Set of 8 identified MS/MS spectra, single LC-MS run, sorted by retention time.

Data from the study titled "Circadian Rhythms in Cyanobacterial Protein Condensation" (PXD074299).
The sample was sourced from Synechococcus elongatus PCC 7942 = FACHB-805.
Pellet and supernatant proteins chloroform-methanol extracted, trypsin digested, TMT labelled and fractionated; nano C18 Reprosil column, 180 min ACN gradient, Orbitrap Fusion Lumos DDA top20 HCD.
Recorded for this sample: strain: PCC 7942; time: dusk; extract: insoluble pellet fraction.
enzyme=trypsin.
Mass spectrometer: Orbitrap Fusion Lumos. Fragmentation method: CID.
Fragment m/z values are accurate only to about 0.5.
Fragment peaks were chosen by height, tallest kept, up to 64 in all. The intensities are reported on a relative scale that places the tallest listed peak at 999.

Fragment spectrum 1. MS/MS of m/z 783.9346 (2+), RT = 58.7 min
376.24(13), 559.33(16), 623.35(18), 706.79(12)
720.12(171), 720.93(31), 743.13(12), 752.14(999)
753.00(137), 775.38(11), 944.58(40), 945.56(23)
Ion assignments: y1 (376.24); y7 (944.58); b3 (623.35); b4 (720.12); b4 M+1 (720.93)
Match: (tmt)-M(ox)M(ox)VPAATVEK(tmt)
Estimated confidence: 90%
Modified residues: a TMT 6/10/11-plex tag on the N-terminus, oxidation on M1, oxidation on M2 and a TMT 6/10/11-plex tag on K10; Explained intensity: 18%; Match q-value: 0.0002

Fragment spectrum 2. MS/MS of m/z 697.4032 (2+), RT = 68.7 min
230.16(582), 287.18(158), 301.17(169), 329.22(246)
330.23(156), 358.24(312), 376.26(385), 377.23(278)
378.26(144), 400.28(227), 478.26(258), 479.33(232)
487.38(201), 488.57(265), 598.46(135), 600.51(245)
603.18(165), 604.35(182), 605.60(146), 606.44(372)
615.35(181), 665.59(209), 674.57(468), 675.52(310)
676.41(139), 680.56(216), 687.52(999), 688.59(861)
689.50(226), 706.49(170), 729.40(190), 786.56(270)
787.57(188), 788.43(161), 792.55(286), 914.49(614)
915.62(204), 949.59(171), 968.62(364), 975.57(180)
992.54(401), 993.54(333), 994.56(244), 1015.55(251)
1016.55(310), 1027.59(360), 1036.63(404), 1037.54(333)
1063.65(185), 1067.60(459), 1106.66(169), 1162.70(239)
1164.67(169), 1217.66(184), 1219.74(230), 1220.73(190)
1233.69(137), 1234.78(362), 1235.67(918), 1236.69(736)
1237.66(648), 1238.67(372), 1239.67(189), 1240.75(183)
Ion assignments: y5 (665.59); y8 (949.59); y9 (1036.63); b1 (358.24); b4 (615.35); b5 (729.40); b8 (1106.66); b9 (1219.74); b4-NH3 (598.46); b7-H2O (975.57); y9 M+1 (1037.54); b9 M+1 (1220.73)
Match: (tmt)-QSGLNYTILR
Estimated confidence: 90%
Modified residues: a TMT 6/10/11-plex tag on the N-terminus; Explained intensity: 14%; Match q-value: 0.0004

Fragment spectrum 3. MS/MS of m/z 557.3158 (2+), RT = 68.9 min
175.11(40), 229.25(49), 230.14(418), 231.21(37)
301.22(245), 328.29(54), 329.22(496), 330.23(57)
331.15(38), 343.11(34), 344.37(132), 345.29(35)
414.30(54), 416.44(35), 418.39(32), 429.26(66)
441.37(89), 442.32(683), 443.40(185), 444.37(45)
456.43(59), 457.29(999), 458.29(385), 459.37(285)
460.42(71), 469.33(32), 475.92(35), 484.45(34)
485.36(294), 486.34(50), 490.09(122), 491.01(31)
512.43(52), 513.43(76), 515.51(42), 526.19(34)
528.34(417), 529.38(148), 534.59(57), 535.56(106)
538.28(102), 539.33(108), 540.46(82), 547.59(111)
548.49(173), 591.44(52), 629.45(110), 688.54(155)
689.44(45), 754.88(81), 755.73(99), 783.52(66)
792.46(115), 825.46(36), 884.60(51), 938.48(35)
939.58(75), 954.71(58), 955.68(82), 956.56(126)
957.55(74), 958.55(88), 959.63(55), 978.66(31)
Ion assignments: y1 (175.11); y3 (485.36); y6 (783.52); b3 (515.51); b4 (629.45); b5 (792.46); b6 (939.58); prec-H2O 2+ (548.49); y3 M+1 (486.34)
Match: (tmt)-TALNYFR
Estimated confidence: 90%
Modified residues: a TMT 6/10/11-plex tag on the N-terminus; Explained intensity: 12%; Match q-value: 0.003

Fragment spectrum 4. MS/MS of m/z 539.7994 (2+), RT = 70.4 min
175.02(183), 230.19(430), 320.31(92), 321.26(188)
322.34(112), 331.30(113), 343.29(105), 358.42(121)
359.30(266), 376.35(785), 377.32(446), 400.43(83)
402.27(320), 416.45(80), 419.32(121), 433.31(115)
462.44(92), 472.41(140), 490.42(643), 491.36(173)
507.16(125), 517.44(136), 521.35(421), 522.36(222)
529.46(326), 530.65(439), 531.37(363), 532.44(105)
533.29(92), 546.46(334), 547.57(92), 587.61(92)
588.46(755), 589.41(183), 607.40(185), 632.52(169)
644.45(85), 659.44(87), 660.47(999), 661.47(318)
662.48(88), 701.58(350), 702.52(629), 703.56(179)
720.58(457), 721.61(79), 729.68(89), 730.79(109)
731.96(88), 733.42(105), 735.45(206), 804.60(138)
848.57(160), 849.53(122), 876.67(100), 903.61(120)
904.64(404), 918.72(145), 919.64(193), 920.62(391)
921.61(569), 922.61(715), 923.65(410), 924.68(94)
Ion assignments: y2 (322.34); y3 (419.32); y5 (607.40); y6 (720.58); b1 (359.30); b2 (472.41); b3 (529.46); b4 (660.47); b6 (904.64); a1 (331.30); a4 (632.52); prec-H2O 2+ (530.65); b4 M+1 (661.47); y6 M+1 (721.61)
Match: (tmt)-ELGMPFR
Estimated confidence: 99%
Modified residues: a TMT 6/10/11-plex tag on the N-terminus; Explained intensity: 26%; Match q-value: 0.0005

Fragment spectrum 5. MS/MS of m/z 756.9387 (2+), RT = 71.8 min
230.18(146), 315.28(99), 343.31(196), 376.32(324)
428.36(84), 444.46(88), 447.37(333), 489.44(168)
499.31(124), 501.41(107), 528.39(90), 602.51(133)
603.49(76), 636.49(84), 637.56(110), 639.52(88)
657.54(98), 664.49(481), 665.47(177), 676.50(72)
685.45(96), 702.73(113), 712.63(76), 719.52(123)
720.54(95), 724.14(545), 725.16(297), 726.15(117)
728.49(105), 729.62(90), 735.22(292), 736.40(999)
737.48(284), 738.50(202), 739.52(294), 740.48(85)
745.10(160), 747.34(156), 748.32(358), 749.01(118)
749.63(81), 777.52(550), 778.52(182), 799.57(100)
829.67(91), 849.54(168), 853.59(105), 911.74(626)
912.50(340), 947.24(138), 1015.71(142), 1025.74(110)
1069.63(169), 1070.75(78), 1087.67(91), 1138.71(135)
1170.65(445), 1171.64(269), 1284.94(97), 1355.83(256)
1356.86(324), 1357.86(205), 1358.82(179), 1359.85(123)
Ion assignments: y4 (428.36); y7 (639.52); y8 (736.40); y9 (849.54); y11 (1069.63); y12 (1170.65); b1 (343.31); b2 (444.46); b3 (501.41); b4 (664.49); b5 (777.52); a1 (315.28); a4 (636.49); prec-H2O 2+ (748.32); b4 M+1 (665.47); y8 M+1 (737.48); b5 M+1 (778.52); y11 M+1 (1070.75); y12 M+1 (1171.64)
Match: (tmt)-ITGYLPPGGPGVR
Estimated confidence: 99%
Modified residues: a TMT 6/10/11-plex tag on the N-terminus; Explained intensity: 39%; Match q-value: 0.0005

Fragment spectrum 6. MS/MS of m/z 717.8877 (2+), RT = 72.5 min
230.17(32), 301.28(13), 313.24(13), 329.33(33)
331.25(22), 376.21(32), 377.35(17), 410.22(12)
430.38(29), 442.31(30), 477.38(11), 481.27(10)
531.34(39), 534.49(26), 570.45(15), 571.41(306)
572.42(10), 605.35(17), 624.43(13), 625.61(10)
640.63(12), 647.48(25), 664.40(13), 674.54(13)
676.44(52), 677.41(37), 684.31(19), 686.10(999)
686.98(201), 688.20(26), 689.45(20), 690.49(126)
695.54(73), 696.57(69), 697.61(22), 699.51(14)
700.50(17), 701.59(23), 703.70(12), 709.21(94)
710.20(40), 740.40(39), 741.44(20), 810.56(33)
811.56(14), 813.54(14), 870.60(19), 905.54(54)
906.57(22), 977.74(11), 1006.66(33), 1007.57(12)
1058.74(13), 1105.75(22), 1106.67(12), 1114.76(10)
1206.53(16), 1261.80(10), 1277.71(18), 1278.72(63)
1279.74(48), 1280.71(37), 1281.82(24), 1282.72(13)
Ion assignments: y1 (376.21); y4 (695.54); y5 (810.56); b4 (740.40); prec-H2O 2+ (709.21); b4 M+1 (741.44)
Match: (tmt)-M(ox)TFDAFTK(tmt)
Estimated confidence: 90%
Modified residues: a TMT 6/10/11-plex tag on the N-terminus, oxidation on M1 and a TMT 6/10/11-plex tag on K8; Explained intensity: 9%; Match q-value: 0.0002

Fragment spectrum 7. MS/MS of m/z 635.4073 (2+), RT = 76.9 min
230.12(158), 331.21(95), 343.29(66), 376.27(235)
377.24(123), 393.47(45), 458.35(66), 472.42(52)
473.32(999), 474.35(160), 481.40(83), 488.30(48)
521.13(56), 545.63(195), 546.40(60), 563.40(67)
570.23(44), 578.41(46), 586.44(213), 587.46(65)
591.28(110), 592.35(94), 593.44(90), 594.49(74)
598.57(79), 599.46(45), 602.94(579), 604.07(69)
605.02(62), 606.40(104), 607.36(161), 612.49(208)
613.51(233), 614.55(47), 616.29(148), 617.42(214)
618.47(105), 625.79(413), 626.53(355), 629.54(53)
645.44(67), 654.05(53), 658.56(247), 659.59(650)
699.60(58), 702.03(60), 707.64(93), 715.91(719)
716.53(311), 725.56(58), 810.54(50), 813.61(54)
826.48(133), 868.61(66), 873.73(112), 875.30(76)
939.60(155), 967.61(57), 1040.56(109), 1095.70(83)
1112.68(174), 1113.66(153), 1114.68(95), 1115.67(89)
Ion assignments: y5 (612.49); y6 (725.56); y7 (826.48); y8 (939.60); b1 (331.21); b3 (545.63); b4 (658.56); b6 (868.61); b7 (967.61); b8 (1095.70); prec-H2O 2+ (626.53)
Match: (tmt)-TITLPLVQR
Estimated confidence: 90%
Modified residues: a TMT 6/10/11-plex tag on the N-terminus; Explained intensity: 17%; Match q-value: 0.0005

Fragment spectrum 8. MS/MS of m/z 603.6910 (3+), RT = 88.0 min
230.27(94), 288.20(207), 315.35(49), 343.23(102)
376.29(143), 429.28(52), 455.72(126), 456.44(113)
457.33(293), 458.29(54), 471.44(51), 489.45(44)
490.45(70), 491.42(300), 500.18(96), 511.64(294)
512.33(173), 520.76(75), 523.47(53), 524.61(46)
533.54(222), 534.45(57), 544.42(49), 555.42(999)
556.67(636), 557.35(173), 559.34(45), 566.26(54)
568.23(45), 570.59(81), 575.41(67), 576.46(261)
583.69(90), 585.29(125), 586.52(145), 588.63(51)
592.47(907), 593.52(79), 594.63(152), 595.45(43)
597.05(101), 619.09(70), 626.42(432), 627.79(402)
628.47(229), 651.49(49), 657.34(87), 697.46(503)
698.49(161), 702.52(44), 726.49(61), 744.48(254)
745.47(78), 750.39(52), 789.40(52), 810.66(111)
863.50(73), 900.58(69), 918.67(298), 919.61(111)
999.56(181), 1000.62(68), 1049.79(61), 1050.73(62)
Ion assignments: y5 (555.42); y6 (626.42); y7 (697.46); y8 (810.66); y11 2+ (533.54); b1 (343.23); b2 (471.44); b3 (657.34); b4 (744.48); b7 (999.56); b7 2+ (500.18); b9 2+ (592.47); b10 2+ (627.79); b13 2+ (789.40); b4-H2O (726.49); b7-H2O 2+ (491.42); a1 (315.35); a6 (900.58); y7 M+1 (698.49); b4 M+1 (745.47); b7 M+1 (1000.62)
Match: (tmt)-IQWSPSAIAAPILGR
Estimated confidence: 99%
Modified residues: a TMT 6/10/11-plex tag on the N-terminus; Explained intensity: 50%; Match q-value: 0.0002